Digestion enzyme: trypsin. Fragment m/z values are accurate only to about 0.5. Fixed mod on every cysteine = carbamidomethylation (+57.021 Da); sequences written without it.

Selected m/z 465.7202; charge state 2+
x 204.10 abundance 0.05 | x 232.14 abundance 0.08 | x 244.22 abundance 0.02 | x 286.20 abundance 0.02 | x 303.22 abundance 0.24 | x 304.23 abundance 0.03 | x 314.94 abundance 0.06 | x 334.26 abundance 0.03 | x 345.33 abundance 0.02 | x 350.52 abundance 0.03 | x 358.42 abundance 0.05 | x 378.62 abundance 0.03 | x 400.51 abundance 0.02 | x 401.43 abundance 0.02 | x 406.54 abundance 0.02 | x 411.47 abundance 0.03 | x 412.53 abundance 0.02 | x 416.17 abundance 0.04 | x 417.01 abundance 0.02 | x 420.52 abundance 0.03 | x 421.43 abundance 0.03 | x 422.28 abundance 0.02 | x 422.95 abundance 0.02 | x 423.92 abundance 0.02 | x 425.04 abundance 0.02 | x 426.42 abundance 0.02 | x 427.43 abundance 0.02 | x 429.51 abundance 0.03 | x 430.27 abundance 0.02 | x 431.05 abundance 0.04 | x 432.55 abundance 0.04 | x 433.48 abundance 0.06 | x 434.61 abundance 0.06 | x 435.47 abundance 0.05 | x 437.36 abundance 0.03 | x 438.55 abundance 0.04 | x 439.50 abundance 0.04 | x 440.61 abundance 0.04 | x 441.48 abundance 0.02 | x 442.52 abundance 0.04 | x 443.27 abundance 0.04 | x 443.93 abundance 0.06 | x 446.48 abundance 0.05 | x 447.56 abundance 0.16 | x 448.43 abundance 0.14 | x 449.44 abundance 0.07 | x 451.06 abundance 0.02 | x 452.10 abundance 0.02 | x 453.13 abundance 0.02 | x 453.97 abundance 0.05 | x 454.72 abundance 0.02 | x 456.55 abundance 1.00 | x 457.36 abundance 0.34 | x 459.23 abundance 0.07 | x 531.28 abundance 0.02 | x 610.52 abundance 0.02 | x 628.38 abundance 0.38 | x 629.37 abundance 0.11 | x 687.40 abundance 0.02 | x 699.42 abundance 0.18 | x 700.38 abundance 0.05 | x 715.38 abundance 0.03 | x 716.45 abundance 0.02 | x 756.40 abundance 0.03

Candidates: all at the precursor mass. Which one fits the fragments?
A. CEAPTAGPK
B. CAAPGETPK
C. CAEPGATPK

B, that is, CAAPGETPK.

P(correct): 0.99
Identified fragments: 244.22: y2, 345.33: y3, 531.28: y5, 628.38: y6, 699.42: y7, 232.14: b2, 303.22: b3, 687.40: b7, 204.10: a2, 456.55: precursor-H2O^2, 629.37: y6 M+1, 700.38: y7 M+1